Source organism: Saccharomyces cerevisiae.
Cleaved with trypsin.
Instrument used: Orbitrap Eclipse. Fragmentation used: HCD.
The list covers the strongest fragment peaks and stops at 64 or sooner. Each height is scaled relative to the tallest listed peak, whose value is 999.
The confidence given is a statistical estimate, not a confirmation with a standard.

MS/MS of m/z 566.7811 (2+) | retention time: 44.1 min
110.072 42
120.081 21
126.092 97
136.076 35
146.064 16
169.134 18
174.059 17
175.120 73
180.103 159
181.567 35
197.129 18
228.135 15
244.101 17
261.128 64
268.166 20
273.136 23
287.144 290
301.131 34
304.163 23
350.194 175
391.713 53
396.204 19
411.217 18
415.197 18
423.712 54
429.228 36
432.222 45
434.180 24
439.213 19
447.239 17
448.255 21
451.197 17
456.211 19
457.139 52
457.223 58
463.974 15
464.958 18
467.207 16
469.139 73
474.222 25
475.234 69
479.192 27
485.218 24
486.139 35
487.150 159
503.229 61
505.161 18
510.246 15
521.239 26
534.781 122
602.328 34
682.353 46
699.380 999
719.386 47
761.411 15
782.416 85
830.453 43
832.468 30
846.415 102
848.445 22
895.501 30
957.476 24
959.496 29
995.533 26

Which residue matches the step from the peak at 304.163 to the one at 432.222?
Taking the difference yields 128.059, in agreement with glutamine (Q), residue mass 128.059.

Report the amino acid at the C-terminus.
Arginine (R)

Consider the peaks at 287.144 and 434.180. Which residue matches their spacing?
The distance between the peaks is 147.036, which fits the residue mass of methionine (M) with oxidation, 147.035.

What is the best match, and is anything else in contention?
(+42.01)-MLM(+15.99)PK(+42.01)QER
Confidence: very high, 99%

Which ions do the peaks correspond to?
175.120 y1 | 304.163 y2 | 432.222 y3 | 602.328 y4 | 699.380 y5 | 350.194 y5^2+ | 846.415 y6 | 423.712 y6^2+ | 959.496 y7 | 174.059 b1 | 287.144 b2 | 434.180 b3 | 682.353 y5-NH3 | 782.416 y6-CH4SO | 391.713 y6-CH4SO^2+ | 895.501 y7-CH4SO | 146.064 a1 | 534.781 p-CH4SO^2+ | 261.128 internal-LM(+15.99) | 268.166 internal-PK(+42.01) | 126.092 imm K(ac)-NH3

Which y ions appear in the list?
y1, y2, y3, y4, y5, y6 and y7.

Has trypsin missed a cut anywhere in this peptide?
The peptide contains none.

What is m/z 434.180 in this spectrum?
mz=434.180; ion=b3; description=the first 3 residues (MLM), charge 1+